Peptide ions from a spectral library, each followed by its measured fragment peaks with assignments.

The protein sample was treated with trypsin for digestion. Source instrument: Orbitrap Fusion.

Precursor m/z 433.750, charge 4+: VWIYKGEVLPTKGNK
159.113(100)
644.366(53) = y6
503.291(26)
187.107(24)
791.448(22)
790.445(21)
147.113(19) = y1
645.360(18)
892.494(16)
187.144(16)
745.388(16)
690.382(15)
446.752(15)
891.490(14)
322.690(14) = y6²⁺
859.466(14)
446.253(14)
502.792(13)
258.160(11) = a2
215.139(11)
667.377(11) = y12²⁺
585.845(11) = y11²⁺
858.470(10)
876.460(10) = b7
688.366(9)
918.462(9)
459.736(9)
1042.586(8) = y10
157.133(7)
187.087(7)
482.949(7) = y13³⁺
272.175(7)
472.749(7)
509.269(7)
547.314(7) = y5
286.152(6) = b2
521.796(6) = y10²⁺
626.361(6) = y6-H2O
514.321(6)
718.349(6)
627.351(5) = y6-NH3
262.155(5)
159.091(5) = immonium W
249.160(5)
142.122(5)
616.365(5)
757.451(5) = y7
318.176(4) = y3
292.165(4)
244.165(4)
414.235(4) = int(KGEV)
445.261(4)
396.227(4)
472.247(4)
185.164(4)
504.288(4)
494.287(4)
416.221(4)
558.804(4)
401.240(4)
527.317(4)
577.311(4)
185.128(4)
687.397(4)
Estimated probability: 0.99